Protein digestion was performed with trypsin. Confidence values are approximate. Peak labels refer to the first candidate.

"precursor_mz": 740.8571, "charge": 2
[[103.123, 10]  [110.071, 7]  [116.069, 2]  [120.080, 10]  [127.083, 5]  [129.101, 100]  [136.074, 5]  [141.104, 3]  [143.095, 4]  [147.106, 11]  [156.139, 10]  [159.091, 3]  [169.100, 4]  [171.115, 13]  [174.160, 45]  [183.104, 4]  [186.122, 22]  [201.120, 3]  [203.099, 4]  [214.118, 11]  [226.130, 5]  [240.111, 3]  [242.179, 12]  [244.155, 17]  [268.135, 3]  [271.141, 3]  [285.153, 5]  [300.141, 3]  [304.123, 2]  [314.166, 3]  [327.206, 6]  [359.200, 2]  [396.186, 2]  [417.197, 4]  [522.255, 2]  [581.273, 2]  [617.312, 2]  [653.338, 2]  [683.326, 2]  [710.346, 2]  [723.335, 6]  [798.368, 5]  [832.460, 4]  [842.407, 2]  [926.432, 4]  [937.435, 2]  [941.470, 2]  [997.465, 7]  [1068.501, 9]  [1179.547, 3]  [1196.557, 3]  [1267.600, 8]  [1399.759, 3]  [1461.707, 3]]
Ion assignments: 129.101 y1-18 | 186.122 a2 | 214.118 b2 | 120.080 Imm-F | 1068.501 y9 | 1267.600 y11 | 997.465 y8 | 136.074 Imm-Y | 285.153 b3 | 798.368 y6 | 926.432 y7 | 1196.557 y10 | 271.141 internal AQA | 1179.547 y10-17 | 396.186 b4-17 | 522.255 y4
Leading candidate: NVAQAAQFEYDPK
Estimated confidence: 99%
Elemental formula: C66H97N17O22 | Error: +0.2 ppm | Cleavages seen: 7 of 12 | Neutral mass: 1479.700 Da | Order not fixed by the main ion series: N1-V2, F8-E9, Y10-K13